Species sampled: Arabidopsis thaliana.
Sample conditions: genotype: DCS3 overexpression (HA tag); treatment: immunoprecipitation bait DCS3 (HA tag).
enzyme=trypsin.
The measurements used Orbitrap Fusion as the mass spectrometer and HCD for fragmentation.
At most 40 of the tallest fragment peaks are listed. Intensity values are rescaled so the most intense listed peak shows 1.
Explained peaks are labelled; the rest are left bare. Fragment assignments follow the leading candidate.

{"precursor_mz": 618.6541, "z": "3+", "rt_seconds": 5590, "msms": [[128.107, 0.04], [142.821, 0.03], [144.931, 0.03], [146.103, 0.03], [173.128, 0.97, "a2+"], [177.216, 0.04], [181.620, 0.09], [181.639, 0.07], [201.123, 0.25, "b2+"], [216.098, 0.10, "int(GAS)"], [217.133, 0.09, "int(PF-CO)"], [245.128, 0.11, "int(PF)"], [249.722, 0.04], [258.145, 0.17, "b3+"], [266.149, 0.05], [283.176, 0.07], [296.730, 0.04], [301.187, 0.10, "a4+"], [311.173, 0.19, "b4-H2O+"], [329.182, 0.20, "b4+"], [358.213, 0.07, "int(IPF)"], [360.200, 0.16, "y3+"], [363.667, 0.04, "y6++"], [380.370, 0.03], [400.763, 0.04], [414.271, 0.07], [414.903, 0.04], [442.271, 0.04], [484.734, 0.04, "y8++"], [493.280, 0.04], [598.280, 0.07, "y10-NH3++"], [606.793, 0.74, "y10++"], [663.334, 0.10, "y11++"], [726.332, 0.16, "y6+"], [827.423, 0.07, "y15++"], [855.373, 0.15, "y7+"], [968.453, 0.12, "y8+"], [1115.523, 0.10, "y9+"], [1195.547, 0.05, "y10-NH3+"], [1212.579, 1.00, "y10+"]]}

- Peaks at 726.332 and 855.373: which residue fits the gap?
  Between the peaks lies a gap of 129.041, matching glutamate (E), for which the residue mass is 129.043.

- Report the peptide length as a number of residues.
  17 residues.

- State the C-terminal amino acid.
  Arginine, written R.

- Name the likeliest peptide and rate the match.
  SIGASLIPFIEHNDANR
ID confidence: confident
Alternative assignments: nothing close